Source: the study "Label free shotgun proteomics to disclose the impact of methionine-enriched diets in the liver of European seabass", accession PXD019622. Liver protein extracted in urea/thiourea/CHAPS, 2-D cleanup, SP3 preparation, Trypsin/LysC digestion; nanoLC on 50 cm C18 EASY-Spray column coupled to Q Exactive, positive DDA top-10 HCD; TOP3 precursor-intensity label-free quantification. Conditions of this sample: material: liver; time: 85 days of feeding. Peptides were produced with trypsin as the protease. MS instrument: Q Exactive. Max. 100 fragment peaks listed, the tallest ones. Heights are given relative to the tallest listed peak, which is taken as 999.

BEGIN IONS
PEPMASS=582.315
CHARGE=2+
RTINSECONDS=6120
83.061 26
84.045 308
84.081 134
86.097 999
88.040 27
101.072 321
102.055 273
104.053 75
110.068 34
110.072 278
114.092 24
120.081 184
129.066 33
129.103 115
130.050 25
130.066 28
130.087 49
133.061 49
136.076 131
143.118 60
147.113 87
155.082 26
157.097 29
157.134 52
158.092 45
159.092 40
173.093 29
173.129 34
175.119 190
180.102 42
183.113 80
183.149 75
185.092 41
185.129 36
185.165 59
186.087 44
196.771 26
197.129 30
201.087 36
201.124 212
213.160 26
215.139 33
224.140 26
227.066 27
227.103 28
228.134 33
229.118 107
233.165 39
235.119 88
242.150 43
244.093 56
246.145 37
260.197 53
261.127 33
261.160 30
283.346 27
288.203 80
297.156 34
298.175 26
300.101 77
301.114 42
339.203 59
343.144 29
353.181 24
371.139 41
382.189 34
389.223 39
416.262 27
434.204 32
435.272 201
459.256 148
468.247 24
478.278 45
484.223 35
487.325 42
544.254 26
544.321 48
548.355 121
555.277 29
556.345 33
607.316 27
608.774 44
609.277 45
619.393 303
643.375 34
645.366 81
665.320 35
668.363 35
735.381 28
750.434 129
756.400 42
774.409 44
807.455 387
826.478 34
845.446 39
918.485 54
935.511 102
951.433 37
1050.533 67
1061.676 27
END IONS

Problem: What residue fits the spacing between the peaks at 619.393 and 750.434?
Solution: A gap of 131.041 fits methionine (M), residue mass 131.040.

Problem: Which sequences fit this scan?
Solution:
1) LDQGMALFIR	firm, 99%

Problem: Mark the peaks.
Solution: 84.045 (imm. Q-NH3), 86.097 (imm. L/I), 88.040 (imm. D), 101.072 (imm. Q), 104.053 (imm. M), 120.081 (imm. F), 157.134 (int AL-CO), 158.092 (y1-NH3+), 175.119 (y1+), 185.129 (int AL), 186.087 (int QG), 201.124 (a2+), 229.118 (b2+), 233.165 (int LF-CO), 244.093 (int DQ), 261.160 (int LF), 288.203 (y2+), 301.114 (int DQG), 435.272 (y3+), 548.355 (y4+), 619.393 (y5+), 750.434 (y6+), 807.455 (y7+), 918.485 (y8-NH3+), 935.511 (y8+), 1050.533 (y9+)

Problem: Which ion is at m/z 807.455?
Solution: That's y7+ at m/z 807.455, in other words the last 7 residues (GMALFIR), charge 1+.

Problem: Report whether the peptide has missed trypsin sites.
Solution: No missed sites.

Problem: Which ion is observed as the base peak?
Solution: Identity of m/z 86.097: imm. L/I - the immonium ion of leucine or isoleucine.

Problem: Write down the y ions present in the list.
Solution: y1, y2, y3, y4, y5, y6, y7, y8 and y9.